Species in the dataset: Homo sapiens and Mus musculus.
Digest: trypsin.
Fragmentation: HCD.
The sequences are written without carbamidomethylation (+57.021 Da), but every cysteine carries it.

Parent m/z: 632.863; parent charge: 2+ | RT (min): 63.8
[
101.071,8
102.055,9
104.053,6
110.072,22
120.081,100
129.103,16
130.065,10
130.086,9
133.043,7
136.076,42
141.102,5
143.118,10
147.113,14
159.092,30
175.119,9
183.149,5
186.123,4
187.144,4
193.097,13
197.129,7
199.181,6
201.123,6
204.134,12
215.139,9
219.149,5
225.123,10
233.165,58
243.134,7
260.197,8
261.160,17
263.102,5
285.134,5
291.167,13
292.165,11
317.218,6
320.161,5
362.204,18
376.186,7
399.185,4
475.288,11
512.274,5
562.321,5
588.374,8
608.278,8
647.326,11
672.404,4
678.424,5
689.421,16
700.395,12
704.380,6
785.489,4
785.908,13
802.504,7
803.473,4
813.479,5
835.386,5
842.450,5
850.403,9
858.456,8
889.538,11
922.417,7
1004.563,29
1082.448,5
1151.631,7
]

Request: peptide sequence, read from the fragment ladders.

Precursor m/z = 632.863, charge = 2+, neutral mass = 1263.711 Da.

y series read C-terminus first; origin at water plus a proton (19.018):
y1 147.113: +128.095 = K
y2 204.134: +57.021 = G
y3 291.167: +87.033 = S
y4 362.204: +71.037 = A
y5 475.288: +113.084 = L/I
y6 588.374: +113.086 = L/I
y7 689.421: +101.047 = T
y8 802.504: +113.083 = L/I
y9 889.538: +87.034 = S
y10 1004.563: +115.025 = D
y11 1151.631: +147.068 = F
Interval from the last y ion to the full peptide (MH+): 113.09 = L/I

Series: b; read from: N-terminus; start: a proton (1.007):
b2 261.160: +260.153 = a gap that could be F + L/I
b3 376.186: +115.026 = D

The peptide LFDSLTLLASGK is the match, with a theoretical mass of 1263.707 Da. Telling L from I takes more than these masses.

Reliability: confident
Fragment annotation:
- imm F, 120.081
- y1-18, 129.103
- y1-17, 130.086
- y1, 147.113
- y2-18, 186.123
- int LT-28, 187.144
- int LT-18, 197.129
- int SL, 201.123
- y2, 204.134
- int LT, 215.139
- a2, 233.165
- b2, 261.160
- int FD, 263.102
- y3, 291.167
- y4, 362.204
- b3, 376.186
- y5, 475.288
- y6, 588.374
- y7, 689.421
- y8, 802.504
- y9, 889.538
- y10, 1004.563
- y11, 1151.631